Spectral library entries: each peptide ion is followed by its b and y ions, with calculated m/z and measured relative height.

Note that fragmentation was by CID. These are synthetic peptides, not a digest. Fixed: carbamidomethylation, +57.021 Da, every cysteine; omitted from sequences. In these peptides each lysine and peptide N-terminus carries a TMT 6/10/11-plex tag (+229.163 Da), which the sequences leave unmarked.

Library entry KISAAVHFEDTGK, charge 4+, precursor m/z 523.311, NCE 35
267.676 2 y3++
294.218 2 b1++
350.760 1 b2++
376.276 10 y1
389.253 4 b7+++
389.711 67 y5++
394.276 2 b3++
429.794 4 b4++
433.297 29 y2
435.233 1 y10+++
438.276 33 b8+++
463.245 8 y6++
464.244 1 y11+++
465.313 24 b5++
481.290 100 b9+++
501.938 4 y12+++
514.847 73 b6++
531.775 1 y7++
534.345 27 y3
553.315 21 b11+++
572.322 3 b12+++
583.377 81 b7++
649.372 40 y4
656.911 4 b8++
700.512 1 b2
721.432 1 b9++
752.404 1 y12++
778.414 20 y5
925.483 5 y6
1028.687 5 b6

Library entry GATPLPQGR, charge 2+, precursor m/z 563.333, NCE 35
175.119 4 y1
232.140 2 y2
287.192 10 b1
358.229 20 b2
360.199 1 y3
457.252 20 y4
459.276 43 b3
570.336 1 y5
667.389 52 y6
669.413 100 b5
768.436 16 y7
839.473 8 y8
894.525 10 b7
951.546 12 b8

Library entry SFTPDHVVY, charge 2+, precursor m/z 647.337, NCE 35
457.732 66 b6++
507.266 100 b7++
517.277 1 y4
556.801 90 b8++
565.318 8 b3
729.357 1 y6
777.398 8 b5
914.457 5 b6
1013.525 2 b7

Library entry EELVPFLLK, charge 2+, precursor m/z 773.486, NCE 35
359.213 5 b1
376.276 10 y1
488.255 18 b2
489.360 9 y2
601.339 40 b3
602.444 7 y3
700.408 64 b4
749.512 3 y4
846.565 100 y5
944.529 5 b6
945.633 14 y6
1057.613 6 b7
1058.718 10 y7
1170.697 5 b8
1187.760 6 y8

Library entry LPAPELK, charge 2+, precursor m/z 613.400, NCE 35
343.254 56 b1
358.231 8 y4++
376.276 6 y1
440.307 1 b2
442.276 3 y6++
489.360 11 y2
511.344 10 b3
715.455 20 y4
737.440 5 b5
786.492 2 y5
850.524 2 b6
883.545 100 y6

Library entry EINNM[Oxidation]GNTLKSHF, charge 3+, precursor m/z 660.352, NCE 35
303.145 22 y2
390.177 22 y3
472.297 11 b2
481.287 22 y6++
538.309 22 y7++
566.819 11 y8++
586.340 22 b3
700.383 22 b4
747.435 33 y4
795.440 100 b10++
838.956 67 b11++
860.519 11 y5